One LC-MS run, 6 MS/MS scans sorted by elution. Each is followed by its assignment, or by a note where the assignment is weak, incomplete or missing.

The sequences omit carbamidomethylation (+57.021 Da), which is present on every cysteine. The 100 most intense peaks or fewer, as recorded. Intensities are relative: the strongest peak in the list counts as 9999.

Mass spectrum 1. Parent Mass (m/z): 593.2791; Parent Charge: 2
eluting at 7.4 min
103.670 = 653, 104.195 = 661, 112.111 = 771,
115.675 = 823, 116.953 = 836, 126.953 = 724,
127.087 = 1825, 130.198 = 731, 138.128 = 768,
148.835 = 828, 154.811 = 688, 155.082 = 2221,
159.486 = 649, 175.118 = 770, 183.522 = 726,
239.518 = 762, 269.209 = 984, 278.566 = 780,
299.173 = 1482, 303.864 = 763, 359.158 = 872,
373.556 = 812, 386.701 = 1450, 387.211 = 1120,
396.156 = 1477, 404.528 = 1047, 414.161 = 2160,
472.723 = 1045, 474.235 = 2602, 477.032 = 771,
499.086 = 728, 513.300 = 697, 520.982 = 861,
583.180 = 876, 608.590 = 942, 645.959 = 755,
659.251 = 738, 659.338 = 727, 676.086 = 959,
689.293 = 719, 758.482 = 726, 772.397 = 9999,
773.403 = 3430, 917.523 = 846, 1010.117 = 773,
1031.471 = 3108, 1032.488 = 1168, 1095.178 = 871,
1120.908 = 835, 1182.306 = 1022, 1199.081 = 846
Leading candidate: GPSGDP[Oxidation]GKP[Oxidation]GER, 0.75
Precursor neutral mass: 1184.544 Da
Matched peaks: 772.397 y7, 773.403 y7 13C, 1031.471 y10, 474.235 y4, 155.082 b2, 414.161 b5, 127.087 a2, 299.173 int. P[Oxidation]GK, 396.156 b5-18, 386.701 y7^2+, 472.723 y9^2+, 175.118 y1, 659.338 y6

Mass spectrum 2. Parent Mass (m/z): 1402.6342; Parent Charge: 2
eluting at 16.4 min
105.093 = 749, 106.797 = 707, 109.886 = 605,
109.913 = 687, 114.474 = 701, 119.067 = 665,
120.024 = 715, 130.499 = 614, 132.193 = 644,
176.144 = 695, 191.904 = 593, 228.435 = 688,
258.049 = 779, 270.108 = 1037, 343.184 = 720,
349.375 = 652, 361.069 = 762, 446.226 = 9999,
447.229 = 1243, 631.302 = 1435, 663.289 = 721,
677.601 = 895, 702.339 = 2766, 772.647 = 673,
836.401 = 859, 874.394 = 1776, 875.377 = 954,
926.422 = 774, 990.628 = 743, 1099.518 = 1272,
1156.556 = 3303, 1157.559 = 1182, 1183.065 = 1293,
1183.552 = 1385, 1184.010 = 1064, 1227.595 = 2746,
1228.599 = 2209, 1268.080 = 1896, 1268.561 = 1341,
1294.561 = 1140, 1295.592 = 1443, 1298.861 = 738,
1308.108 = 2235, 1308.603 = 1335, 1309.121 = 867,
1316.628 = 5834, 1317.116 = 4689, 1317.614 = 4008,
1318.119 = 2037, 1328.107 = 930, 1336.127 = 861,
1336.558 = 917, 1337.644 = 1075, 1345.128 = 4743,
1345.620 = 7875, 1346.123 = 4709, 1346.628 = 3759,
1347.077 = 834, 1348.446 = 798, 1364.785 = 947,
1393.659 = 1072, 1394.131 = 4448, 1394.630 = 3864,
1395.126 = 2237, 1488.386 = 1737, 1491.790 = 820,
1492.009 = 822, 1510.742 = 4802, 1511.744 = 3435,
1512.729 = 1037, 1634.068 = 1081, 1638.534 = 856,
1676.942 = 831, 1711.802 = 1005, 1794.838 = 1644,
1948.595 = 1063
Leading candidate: DGPP[Oxidation]GPAGNSGSP[Oxidation]GNP[Oxidation]GIAGPKGDAGQP[Oxidation]GEK, 0.35
Precursor neutral mass: 2803.254 Da
Matched peaks: 446.226 y4, 1345.620 y30^2+ 13C, 1316.628 y29^2+, 1510.742 y16, 1345.128 y30^2+, 1346.123 y30^2+ 13C2, 1394.131 precursor-17^2+, 1394.630 precursor-17^2+ 13C, 1346.628 y30^2+ 13C3, 1511.744 y16 13C, 1156.556 y12, 702.339 y7, 1227.595 y13, 1395.126 precursor-17^2+ 13C2, 1308.108 y29-17^2+, 1228.599 y13 13C, 1268.080 y28^2+, 874.394 y9, 1794.838 y19, 631.302 y6, 1308.603 y29-17^2+ 13C, 1183.065 y26^2+, 1099.518 y11, 447.229 y4 13C, 1157.559 y12 13C, 1393.659 precursor-18^2+, 270.108 b3, 1336.127 y30-18^2+

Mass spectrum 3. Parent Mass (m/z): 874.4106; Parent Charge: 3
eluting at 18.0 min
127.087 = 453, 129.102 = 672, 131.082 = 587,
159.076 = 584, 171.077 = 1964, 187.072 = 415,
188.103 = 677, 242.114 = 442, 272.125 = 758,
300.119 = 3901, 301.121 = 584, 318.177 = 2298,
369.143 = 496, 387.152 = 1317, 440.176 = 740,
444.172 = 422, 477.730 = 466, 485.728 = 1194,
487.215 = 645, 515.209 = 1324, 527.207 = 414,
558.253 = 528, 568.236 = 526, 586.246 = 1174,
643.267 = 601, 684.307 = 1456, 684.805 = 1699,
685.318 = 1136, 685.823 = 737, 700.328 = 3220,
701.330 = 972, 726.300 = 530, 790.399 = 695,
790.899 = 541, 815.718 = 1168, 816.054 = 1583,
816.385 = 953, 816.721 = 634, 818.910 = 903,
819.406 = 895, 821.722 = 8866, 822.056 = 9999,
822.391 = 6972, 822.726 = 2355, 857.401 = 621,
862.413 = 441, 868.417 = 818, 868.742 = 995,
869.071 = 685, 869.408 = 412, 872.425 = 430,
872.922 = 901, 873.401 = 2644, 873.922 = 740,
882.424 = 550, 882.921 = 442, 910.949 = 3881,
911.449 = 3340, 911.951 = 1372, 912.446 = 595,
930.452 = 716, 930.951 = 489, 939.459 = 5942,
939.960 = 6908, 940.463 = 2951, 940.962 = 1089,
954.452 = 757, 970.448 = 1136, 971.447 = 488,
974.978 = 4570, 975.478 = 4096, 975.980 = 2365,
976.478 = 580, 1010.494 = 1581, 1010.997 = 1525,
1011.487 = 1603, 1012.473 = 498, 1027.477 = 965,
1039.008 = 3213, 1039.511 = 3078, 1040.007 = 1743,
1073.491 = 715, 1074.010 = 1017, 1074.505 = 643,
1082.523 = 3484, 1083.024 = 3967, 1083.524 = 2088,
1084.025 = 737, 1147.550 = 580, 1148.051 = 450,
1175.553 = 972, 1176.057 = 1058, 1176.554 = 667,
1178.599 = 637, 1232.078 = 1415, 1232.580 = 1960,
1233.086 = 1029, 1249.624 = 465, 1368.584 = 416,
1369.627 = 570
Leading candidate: GTP[Oxidation]GESGAAGPSGPIGSRGPSGAP[Oxidation]GPDGNK, 0.75
Precursor neutral mass: 2620.210 Da
Matched peaks: 822.056 y28^3+ 13C, 821.722 y28^3+, 822.391 y28^3+ 13C2, 939.960 y21^2+ 13C, 939.459 y21^2+, 974.978 y22^2+, 975.478 y22^2+ 13C, 1083.024 y25^2+ 13C, 300.119 int. P[Oxidation]GE, 910.949 y20^2+, 1082.523 y25^2+, 911.449 y20^2+ 13C, 700.328 y7, 1039.008 y24^2+, 1039.511 y24^2+ 13C, 940.463 y21^2+ 13C2, 975.980 y22^2+ 13C2, 822.726 y28^3+ 13C3, 318.177 y3, 1083.524 y25^2+ 13C2, 171.077 int. P[Oxidation]G, 1232.580 y28^2+ 13C, 1040.007 y24^2+ 13C2, 1010.494 y23^2+, 1010.997 y23^2+ 13C, 1232.078 y28^2+, 911.951 y20^2+ 13C2, 515.209 int. P[Oxidation]GESGA, 387.152 int. P[Oxidation]GES, 940.962 y21^2+ 13C3, 1176.057 y27^2+ 13C, 1233.086 y28^2+ 13C2, 1074.010 y25-17^2+, 701.330 y7 13C, 1175.553 y27^2+, 818.910 y18^2+, 819.406 y18^2+ 13C, 868.417 precursor-18^3+, 272.125 b3, 440.176 b5-18, 1084.025 y25^2+ 13C3, 930.452 y21-18^2+, 790.399 y17^2+, 129.102 y1-18, 1176.554 y27^2+ 13C2, 1074.505 y25-17^2+ 13C, 912.446 y20^2+ 13C3, 131.082 y2^2+, 159.076 b2, 301.121 int. P[Oxidation]GE 13C, 976.478 y22^2+ 13C3, 790.899 y17^2+ 13C, 726.300 b9-18, 1012.473 y11, 930.951 y21-18^2+ 13C, 242.114 int. GPS, 862.413 y19^2+, 444.172 int. P[Oxidation]GESG, 187.072 int. GE, 527.207 b6-18

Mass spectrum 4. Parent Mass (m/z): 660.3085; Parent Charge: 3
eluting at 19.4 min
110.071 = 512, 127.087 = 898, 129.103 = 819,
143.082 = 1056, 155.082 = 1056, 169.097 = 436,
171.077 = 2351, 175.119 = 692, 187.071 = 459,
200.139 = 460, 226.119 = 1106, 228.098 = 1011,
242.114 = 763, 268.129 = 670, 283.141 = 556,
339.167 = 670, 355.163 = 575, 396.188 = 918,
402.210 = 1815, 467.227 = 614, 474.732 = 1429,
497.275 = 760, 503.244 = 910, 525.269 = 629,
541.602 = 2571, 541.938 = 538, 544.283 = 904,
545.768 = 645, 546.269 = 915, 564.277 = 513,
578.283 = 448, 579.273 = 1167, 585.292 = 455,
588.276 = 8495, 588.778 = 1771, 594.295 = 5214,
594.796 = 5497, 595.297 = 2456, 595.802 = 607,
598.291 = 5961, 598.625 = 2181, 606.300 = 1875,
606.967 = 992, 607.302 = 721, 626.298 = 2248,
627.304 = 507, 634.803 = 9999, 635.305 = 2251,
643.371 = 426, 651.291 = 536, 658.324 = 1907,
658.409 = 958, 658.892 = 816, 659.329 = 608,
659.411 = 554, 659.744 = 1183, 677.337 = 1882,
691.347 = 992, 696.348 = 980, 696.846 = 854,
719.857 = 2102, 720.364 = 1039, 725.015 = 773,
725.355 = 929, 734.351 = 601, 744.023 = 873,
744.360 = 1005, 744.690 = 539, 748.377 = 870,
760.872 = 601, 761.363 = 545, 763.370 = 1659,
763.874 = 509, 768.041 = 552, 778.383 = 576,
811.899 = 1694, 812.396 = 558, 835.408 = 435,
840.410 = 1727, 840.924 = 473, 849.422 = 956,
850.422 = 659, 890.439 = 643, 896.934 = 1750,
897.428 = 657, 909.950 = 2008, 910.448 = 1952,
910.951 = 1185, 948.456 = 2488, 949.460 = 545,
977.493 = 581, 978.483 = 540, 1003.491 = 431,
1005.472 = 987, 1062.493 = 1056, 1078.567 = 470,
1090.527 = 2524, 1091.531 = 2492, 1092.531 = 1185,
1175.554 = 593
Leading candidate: GEP[Oxidation]GPSGLP[Oxidation]GPP[Oxidation]GERGGP[Oxidation]GSR, 0.70
Precursor neutral mass: 1977.904 Da
Matched peaks: 634.803 y13^2+, 598.291 y19^3+, 635.305 y13^2+ 13C, 598.625 y19^3+ 13C, 719.857 y15^2+, 896.934 y19^2+, 840.410 y18^2+, 811.899 y17^2+, 763.370 y16^2+, 720.364 y15^2+ 13C, 228.098 int. GGP[Oxidation], 691.347 y14^2+, 546.269 y6, 242.114 int. GPS, 175.119 y1, 268.129 int. P[Oxidation]GP, 897.428 y19^2+ 13C, 525.269 int. P[Oxidation]GPSGL, 355.163 int. P[Oxidation]GPS, 812.396 y17^2+ 13C, 763.874 y16^2+ 13C, 187.071 b2, 578.283 y12^2+

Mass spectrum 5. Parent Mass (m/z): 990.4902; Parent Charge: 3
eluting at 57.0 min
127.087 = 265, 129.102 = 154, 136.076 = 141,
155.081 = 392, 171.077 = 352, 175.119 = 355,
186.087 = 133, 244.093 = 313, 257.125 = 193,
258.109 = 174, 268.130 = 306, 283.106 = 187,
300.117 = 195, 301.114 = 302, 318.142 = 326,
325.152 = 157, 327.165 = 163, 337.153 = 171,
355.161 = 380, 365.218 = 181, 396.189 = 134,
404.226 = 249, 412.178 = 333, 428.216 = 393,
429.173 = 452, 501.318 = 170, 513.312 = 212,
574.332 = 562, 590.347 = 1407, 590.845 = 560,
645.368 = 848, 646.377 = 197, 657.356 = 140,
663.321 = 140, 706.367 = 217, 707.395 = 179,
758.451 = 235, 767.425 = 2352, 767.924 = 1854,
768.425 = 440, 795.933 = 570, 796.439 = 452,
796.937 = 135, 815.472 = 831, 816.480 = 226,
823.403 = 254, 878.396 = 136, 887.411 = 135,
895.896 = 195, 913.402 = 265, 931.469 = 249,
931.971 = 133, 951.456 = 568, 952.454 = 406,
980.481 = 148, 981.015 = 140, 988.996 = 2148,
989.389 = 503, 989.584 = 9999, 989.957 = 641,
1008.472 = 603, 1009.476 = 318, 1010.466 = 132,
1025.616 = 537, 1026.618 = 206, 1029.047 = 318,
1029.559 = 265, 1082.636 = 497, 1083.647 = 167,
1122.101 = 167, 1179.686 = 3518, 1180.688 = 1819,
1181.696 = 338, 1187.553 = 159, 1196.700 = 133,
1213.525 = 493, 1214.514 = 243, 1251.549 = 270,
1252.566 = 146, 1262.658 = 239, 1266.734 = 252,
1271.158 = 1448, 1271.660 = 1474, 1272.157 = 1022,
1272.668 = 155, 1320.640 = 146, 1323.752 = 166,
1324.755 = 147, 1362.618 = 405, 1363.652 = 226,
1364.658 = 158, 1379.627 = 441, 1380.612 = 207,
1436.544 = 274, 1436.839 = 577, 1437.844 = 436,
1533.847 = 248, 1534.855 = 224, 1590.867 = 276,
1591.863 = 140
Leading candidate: GDAGQP[Oxidation]GEKGPP[Oxidation]GAQGPP[Oxidation]GSPGPLGIAGLTGAR, 0.70
Precursor neutral mass: 2968.449 Da
Matched peaks: 1179.686 y13, 767.425 y17^2+, 767.924 y17^2+ 13C, 1180.688 y13 13C, 1271.660 y28^2+ 13C, 1271.158 y28^2+, 590.347 y13^2+, 1272.157 y28^2+ 13C2, 645.368 y7, 815.472 y9, 795.933 y18^2+, 574.332 y6, 590.845 y13^2+ 13C, 1025.616 y11, 1082.636 y12, 429.173 b5, 796.439 y18^2+ 13C, 1379.627 b15, 768.425 y17^2+ 13C2, 428.216 int. P[Oxidation]GEK, 155.081 int. GP, 355.161 int. PP[Oxidation]GS, 175.119 y1, 171.077 int. P[Oxidation]G, 1181.696 y13 13C2, 1029.047 y23^2+, 244.093 b3, 268.130 int. GPP[Oxidation], 301.114 b4, 1590.867 y18, 1251.549 b14, 127.087 int. GP-28, 913.402 b10, 1266.734 y14, 404.226 y4, 1533.847 y17, 1262.658 y28-17^2+, 758.451 y8, 816.480 y9 13C, 1534.855 y17 13C, 513.312 y11^2+, 1026.618 y11 13C, 646.377 y7 13C, 300.117 int. P[Oxidation]GE, 895.896 b20^2+, 257.125 int. AGQ, 283.106 b4-18, 365.218 int. PGPL, 258.109 int. P[Oxidation]GS, 1083.647 y12 13C, 1323.752 y15, 325.152 int. GPP[Oxidation]G, 1272.668 y28^2+ 13C3, 1324.755 y15 13C, 1591.863 y18 13C, 796.937 y18^2+ 13C2, 396.189 int. QGPP[Oxidation], 186.087 int. GQ, 1010.466 b11

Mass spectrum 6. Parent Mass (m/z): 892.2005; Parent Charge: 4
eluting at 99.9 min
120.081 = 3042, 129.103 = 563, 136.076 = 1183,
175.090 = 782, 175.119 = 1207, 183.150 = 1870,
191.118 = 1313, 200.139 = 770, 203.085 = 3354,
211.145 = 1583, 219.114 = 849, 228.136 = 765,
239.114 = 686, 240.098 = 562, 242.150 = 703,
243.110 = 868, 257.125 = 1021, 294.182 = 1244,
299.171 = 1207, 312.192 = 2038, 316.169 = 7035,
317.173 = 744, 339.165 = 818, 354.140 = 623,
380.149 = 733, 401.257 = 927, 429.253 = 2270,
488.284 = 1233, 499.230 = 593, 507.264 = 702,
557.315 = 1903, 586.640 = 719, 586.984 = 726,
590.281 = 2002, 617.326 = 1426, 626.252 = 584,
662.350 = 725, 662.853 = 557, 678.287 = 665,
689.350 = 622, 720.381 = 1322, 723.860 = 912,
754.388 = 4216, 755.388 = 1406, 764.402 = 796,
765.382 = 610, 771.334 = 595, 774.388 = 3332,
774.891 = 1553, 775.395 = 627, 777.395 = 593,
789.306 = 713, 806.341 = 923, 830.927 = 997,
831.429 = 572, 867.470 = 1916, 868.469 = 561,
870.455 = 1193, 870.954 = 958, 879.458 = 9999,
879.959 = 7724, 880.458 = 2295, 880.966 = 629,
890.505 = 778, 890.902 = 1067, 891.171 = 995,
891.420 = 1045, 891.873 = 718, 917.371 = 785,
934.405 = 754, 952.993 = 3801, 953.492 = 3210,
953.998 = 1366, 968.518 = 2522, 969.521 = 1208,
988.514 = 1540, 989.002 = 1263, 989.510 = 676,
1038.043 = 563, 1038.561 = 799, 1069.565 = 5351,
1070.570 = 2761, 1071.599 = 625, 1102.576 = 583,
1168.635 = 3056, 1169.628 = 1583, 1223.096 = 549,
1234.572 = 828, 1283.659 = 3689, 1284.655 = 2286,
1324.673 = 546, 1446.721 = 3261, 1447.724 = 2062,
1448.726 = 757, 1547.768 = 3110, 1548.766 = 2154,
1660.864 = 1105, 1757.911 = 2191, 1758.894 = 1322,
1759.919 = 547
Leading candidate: MALLQYGSQNQQQVAFPLTYN[Deamidated]VTTIHEALER via the M+1 peak, 0.80
Precursor neutral mass: 3564.773 Da (M+1 peak)
Matched peaks: 879.458 y15^2+, 879.959 y15^2+ 13C, 316.169 b3, 1069.565 y9, 754.388 y6, 952.993 y16^2+, 1283.659 y11, 203.085 b2, 774.388 y13^2+, 1446.721 y12, 953.492 y16^2+ 13C, 1547.768 y13, 1168.635 y10, 120.081 immonium F, 1070.570 y9 13C, 968.518 y8, 880.458 y15^2+ 13C2, 1284.655 y11 13C, 429.253 b4, 1757.911 y15, 1548.766 y13 13C, 1447.724 y12 13C, 312.192 int. PLT, 590.281 int. PLTYN[Deamidated], 867.470 y7, 557.315 b5, 183.150 int. PL-28, 211.145 int. PL, 1169.628 y10 13C, 774.891 y13^2+ 13C, 988.514 y17^2+, 617.326 y5, 755.388 y6 13C, 953.998 y16^2+ 13C2, 720.381 b6, 191.118 int. AF-28, 294.182 int. PLT-18, 488.284 y4, 969.521 y8 13C, 175.119 y1, 299.171 int. QVA, 870.455 y15-18^2+, 136.076 immonium Y, 1660.864 y14, 257.125 int. QQ, 830.927 y14^2+, 870.954 y15-18^2+ 13C, 401.257 a4, 723.860 y12^2+, 243.110 int. QN, 219.114 int. AF, 175.090 a2, 200.139 int. QV-28, 228.136 int. QV, 1448.726 y12 13C2, 317.173 b3 13C, 380.149 int. TYN[Deamidated], 586.640 y15^3+, 242.150 int. LQ, 880.966 y15^2+ 13C3, 775.395 y13^2+ 13C2, 689.350 int. PLTYN[Deamidated]V, 765.382 y13-18^2+, 499.230 int. QNQQ, 777.395 b7, 831.429 y14^2+ 13C, 1038.043 y18^2+, 868.469 y7 13C

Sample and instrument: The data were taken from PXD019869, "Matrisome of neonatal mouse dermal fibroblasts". The sample material stems from Mus musculus. The sample was digested using trypsin. Acquisition was done on LTQ Orbitrap Velos.